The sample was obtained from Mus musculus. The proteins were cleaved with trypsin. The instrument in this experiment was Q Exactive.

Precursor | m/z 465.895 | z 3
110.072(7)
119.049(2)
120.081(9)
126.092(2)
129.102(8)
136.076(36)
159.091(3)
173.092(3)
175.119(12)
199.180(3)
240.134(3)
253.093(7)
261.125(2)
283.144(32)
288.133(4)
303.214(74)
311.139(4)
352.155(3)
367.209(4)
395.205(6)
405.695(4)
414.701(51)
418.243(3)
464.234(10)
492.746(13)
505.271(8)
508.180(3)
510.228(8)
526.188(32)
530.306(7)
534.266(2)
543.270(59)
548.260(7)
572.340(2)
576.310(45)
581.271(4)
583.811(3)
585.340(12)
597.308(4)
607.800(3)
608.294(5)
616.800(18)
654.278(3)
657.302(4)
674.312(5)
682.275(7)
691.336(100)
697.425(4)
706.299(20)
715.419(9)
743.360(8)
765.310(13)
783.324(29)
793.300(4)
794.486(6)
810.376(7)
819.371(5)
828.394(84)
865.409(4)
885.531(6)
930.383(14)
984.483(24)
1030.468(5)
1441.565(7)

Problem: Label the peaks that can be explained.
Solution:
175.119 y1 +R
303.214 y2 +K
418.243 y3 +D
505.271 y4 +S
576.310 y5 +A
691.336 y6 +D
828.394 y7 +H
414.701 y7++
464.234 y8++ +V
984.483 y9 +G
492.746 y9++
543.270 y10++ +T
616.800 y11++ +F
311.139 b2 +YF
674.312 y6-NH3
810.376 y7-H2O
405.695 y7-H2O++
534.266 y10-H2O++
607.800 y11-H2O++
608.294 y11-NH3++
283.144 a2
253.093 int(HD)
395.205 int(TGVH)
110.072 immonium H
120.081 immonium F
136.076 immonium Y

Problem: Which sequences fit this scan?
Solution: YFTGVHDASDKR
Est. probability: 0.99
Alternative assignments: nothing close

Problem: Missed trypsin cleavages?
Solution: 1 missed, following K11.

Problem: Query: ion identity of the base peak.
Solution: The signal at m/z 691.336 corresponds to y6, namely the last 6 residues (DASDKR), charge 1+.